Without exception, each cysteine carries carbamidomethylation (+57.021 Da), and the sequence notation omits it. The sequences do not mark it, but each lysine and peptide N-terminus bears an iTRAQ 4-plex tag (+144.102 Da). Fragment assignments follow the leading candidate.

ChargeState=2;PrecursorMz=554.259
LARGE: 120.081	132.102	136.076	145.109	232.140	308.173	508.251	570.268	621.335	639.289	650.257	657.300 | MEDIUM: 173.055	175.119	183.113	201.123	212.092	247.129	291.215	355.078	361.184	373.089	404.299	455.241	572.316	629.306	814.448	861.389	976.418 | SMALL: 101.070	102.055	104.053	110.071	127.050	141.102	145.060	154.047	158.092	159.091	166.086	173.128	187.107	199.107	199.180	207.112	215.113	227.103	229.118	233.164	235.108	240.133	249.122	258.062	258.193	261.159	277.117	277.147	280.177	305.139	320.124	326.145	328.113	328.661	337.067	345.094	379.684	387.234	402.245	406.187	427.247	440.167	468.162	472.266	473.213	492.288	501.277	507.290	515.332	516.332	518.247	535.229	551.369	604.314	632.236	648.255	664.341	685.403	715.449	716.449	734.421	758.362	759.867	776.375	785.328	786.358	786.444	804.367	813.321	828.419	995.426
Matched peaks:
* 120.081 = imm F
* 132.102 = y1
* 136.076 = imm Y
* 145.060 = int(GD-28)
* 145.109 = tag ion
* 173.055 = int(GD)
* 207.112 = int(SF-28)
* 229.118 = y2-18
* 235.108 = int(SF)
* 247.129 = y2
* 280.177 = a1
* 308.173 = b1
* 320.124 = int(FGD)
* 427.247 = a2
* 455.241 = b2
* 570.268 = b3
* 629.306 = a4
* 639.289 = b4-18
* 657.300 = b4
* 776.375 = a5
* 786.358 = b5-18
* 804.367 = b5
* 861.389 = b6
* 976.418 = b7
Peptide: YFDSFGDL
Certainty: very high, 99%
Other possibilities: -
Matched intensity: 48%
Order not shown by the fragments: none

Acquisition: Material from Mus musculus was analysed. Experimental condition: material: sperm; itraq mix: Cmtm4 knockout and wild type. For digestion, trypsin was used. The spectra were recorded on Q Exactive.